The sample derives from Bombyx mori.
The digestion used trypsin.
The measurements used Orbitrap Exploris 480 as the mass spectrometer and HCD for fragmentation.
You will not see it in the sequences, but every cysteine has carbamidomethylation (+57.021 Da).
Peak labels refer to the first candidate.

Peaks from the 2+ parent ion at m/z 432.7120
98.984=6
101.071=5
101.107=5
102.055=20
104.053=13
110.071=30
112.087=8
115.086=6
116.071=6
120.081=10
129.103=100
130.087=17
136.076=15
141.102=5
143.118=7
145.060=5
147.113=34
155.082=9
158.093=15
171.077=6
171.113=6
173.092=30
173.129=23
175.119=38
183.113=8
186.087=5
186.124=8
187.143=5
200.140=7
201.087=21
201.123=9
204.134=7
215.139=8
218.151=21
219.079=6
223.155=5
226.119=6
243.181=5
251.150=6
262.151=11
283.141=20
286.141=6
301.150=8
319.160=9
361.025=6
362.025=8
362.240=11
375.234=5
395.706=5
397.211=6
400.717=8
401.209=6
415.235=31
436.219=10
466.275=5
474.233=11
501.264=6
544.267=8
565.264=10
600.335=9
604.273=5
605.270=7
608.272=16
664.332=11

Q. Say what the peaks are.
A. 147.113 y1+; 218.151 y2+; 436.219 y4+; 565.264 y5+; 283.141 y5++; 664.332 y6+; 201.087 b2+; 129.103 y1-H2O+; 130.087 y1-NH3+; 200.140 y2-H2O+; 201.123 y2-NH3+; 501.264 y5-CH4SO+; 600.335 y6-CH4SO+; 173.092 a2+; 101.107 Imm-K; 102.055 Imm-E; 104.053 Imm-M

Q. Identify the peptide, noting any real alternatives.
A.
  AEVEAM[Oxidation]AK [firm, 99%]

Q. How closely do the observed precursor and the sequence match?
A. The error is +4.1 ppm relative to the theoretical m/z of 432.7102.

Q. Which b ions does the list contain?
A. b2.